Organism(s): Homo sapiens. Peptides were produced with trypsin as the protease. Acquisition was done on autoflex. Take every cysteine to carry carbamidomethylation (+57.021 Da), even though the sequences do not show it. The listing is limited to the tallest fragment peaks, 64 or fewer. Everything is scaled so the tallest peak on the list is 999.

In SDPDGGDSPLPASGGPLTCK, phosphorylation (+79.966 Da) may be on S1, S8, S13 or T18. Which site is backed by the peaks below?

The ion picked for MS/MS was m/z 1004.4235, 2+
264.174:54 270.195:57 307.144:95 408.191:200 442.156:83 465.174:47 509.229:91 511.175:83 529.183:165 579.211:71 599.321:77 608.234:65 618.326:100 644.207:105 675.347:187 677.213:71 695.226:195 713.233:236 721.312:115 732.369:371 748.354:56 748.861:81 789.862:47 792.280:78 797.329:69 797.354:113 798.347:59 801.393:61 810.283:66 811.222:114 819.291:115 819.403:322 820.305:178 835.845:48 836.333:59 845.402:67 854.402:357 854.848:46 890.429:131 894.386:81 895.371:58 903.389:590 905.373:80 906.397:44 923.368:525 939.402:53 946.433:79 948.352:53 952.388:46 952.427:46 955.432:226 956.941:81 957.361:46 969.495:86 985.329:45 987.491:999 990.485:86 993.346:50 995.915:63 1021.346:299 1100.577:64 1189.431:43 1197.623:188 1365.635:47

Assigned site S8: SDPDGGDS(+79.97)PLPASGGPLTCK. Supporting ion data: y8 at 819.403, y10 at 987.491 and b10 at 1021.346. Fit: S8, not S13. Agreement with b6 at 529.183, y16++ at 797.354 and y18++ at 903.389 is found for S8 but not for S1. The assignment to S8 agrees with y7 at 732.369, y8 at 819.403 and y10 at 987.491, while the assignment to T18 does not.

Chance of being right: 99%
Annotation:
- y2, 307.144
- y3, 408.191
- internal-PDGGD, 442.156
- b6-H2O, 511.175
- b6, 529.183
- y12++, 599.321
- y5, 618.326
- b7, 644.207
- y6, 675.347
- b8-H3PO4, 713.233
- y7, 732.369
- y16-H3PO4++, 748.354
- y16-H3PO4++ iso1, 748.861
- y16++, 797.354
- y8-H2O, 801.393
- b9-H3PO4, 810.283
- b8, 811.222
- y8, 819.403
- y18-H3PO4++, 854.402
- y9, 890.429
- y18-H2O++, 894.386
- y18++, 903.389
- b10-H3PO4, 923.368
- y19-NH3++, 952.388
- precursor-H3PO4++, 955.432
- y10-H2O, 969.495
- y10, 987.491
- precursor-NH3++, 995.915
- b10, 1021.346
- y11, 1100.577
- b12, 1189.431
- y12, 1197.623